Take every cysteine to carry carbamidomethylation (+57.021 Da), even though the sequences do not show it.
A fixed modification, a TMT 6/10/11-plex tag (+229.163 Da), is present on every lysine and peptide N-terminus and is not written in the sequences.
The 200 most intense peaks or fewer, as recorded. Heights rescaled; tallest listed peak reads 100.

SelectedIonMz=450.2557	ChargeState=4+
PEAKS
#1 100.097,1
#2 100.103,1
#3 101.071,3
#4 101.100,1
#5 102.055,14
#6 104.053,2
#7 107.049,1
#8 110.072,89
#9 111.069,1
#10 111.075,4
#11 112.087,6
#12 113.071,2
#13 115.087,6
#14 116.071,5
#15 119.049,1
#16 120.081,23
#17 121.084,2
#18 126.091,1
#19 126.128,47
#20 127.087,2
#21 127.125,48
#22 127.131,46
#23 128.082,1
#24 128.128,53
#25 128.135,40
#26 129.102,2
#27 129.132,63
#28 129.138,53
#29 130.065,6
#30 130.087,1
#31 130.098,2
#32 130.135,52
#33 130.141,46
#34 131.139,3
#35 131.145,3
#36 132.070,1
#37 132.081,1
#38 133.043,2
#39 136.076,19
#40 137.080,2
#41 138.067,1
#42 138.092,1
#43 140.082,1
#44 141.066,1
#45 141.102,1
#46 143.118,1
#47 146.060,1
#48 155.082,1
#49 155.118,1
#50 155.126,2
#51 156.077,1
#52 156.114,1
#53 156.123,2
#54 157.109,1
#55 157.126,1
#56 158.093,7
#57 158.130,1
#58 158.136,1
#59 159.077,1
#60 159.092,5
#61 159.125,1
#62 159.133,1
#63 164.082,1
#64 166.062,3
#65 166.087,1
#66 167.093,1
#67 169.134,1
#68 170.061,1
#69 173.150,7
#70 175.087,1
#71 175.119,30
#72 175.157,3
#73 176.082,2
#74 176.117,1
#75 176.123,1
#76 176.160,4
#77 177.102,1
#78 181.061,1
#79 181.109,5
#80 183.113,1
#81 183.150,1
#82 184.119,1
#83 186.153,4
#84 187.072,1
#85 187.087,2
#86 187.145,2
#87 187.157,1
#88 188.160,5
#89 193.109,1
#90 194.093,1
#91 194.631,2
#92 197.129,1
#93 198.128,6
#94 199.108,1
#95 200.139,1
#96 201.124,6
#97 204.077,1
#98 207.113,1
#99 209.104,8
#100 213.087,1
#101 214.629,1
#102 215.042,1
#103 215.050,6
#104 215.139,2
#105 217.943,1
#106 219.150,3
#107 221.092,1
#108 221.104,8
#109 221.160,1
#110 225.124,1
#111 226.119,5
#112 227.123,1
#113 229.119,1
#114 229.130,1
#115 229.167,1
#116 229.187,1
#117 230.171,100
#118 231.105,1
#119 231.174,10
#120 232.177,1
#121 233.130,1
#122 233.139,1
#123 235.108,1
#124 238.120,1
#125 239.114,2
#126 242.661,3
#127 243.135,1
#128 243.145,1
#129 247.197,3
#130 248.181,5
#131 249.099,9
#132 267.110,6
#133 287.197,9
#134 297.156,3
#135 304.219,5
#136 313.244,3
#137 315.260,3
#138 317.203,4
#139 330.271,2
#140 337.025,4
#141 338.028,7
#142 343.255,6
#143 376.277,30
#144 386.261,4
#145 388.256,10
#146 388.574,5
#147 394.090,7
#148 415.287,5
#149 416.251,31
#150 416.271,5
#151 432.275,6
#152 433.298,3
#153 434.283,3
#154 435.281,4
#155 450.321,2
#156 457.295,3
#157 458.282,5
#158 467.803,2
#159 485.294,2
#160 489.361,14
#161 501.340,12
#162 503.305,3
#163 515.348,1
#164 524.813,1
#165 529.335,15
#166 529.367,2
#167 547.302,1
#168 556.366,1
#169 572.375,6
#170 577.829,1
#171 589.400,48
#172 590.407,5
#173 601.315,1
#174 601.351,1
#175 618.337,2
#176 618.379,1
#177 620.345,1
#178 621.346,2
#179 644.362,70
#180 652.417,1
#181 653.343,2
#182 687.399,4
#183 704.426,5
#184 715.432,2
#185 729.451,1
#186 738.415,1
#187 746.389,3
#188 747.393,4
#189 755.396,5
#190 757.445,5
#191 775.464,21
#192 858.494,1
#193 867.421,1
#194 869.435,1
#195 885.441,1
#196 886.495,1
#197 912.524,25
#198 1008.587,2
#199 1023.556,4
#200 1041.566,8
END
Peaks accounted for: 175.12 y1, 589.40 y3, 704.43 y4, 775.46 y5, 912.52 y6, 1041.57 y7, 577.83 y8^2, 416.25 b1, 529.34 b2, 644.36 b3, 757.45 b4, 886.50 b5, 1023.56 b6, 157.11 y1-H2O, 158.09 y1-NH3, 515.35 y2-NH3, 572.38 y3-NH3, 687.40 y4-NH3, 388.26 a1, 501.34 a2, 729.45 a4, 858.49 a5, 159.08 internal AD-CO, 181.11 internal HA-CO, 187.07 internal AD, 201.12 internal LD-CO, 209.10 internal HA, 215.14 internal IE-CO, 225.12 internal IE-H2O, 229.12 internal LD, 239.11 internal EH-CO, 243.14 internal IE, 249.10 internal EH-H2O, 267.11 internal EH, 415.29 internal GK, 601.35 internal ADGK, 102.06 immonium E, 110.07 immonium H, 112.09 immonium R-NH3, 159.09 immonium W, 230.17 whole tag, 126.13 reporter ion, 127.13 reporter ion, 127.13 reporter ion, 128.13 reporter ion, 128.14 reporter ion, 129.13 reporter ion, 129.14 reporter ion, 130.14 reporter ion, 130.14 reporter ion, 131.14 reporter ion, 131.15 reporter ion, 111.08 immonium H M+1, 231.17 whole tag M+1, 232.18 whole tag M+2, 590.41 y3 M+1
Candidate: WLDIEHADGKR
Confidence: secure
Modifications: only the fixed ones
Intensity explained: 73%
Backbone bonds with an ion: 9 of 10
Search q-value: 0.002
Organism: Homo sapiens

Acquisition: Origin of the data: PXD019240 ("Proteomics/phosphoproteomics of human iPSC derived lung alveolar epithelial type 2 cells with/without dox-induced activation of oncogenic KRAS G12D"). Species: Homo sapiens. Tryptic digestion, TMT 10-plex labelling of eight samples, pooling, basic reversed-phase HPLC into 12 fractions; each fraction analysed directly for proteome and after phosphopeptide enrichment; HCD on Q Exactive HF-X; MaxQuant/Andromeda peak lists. Conditions of this sample: strain: iPSC line with NKX2-1 GFP and SFTPC tdTomato reporters; material: iPSC-derived alveolar epithelial type 2 cells; genotype: doxycycline-inducible KRAS G12D in AAVS1; extract: whole proteome; tmt mix: doxycycline vs vehicle. The proteins were cleaved with trypsin. The instrument used was Q Exactive HF-X. Fragment m/z values are singly charged equivalents where a charge could be assigned, and as recorded otherwise.